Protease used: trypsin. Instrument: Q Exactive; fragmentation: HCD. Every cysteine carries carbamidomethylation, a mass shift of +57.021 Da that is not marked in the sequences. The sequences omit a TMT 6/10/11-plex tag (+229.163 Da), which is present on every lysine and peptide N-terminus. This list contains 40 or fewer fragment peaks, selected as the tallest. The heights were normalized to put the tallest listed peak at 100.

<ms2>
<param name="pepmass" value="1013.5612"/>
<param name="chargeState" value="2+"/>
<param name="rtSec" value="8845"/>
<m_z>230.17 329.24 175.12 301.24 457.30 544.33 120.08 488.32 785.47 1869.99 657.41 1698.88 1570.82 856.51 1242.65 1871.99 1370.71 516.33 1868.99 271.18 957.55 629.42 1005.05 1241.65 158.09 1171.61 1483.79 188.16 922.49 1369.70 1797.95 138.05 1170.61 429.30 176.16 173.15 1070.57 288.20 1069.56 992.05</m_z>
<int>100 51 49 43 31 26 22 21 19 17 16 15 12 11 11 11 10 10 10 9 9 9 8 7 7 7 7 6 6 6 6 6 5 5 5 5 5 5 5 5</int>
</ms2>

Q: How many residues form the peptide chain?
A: Residue count: 16.

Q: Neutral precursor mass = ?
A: A neutral mass of 2025.108 Da follows from (m/z − 1.00728) × 2.

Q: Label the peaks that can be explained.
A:
175.12 y1
288.20 y2
488.32 y4
922.49 y8
1069.56 y9
1170.61 y10
1241.65 y11
1369.70 y12
329.24 b1
457.30 b2
544.33 b3
657.41 b4
785.47 b5
856.51 b6
957.55 b7
158.09 y1-NH3
271.18 y2-NH3
301.24 a1
429.30 a2
516.33 a3
629.42 a4
1005.05 prec-NH3 2+
120.08 Imm-F
230.17 cleaved tag
1070.57 y9 13C
1171.61 y10 13C
1242.65 y11 13C

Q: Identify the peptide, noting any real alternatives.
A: VQSLQATFGTFESLLR
Est. probability: 0.99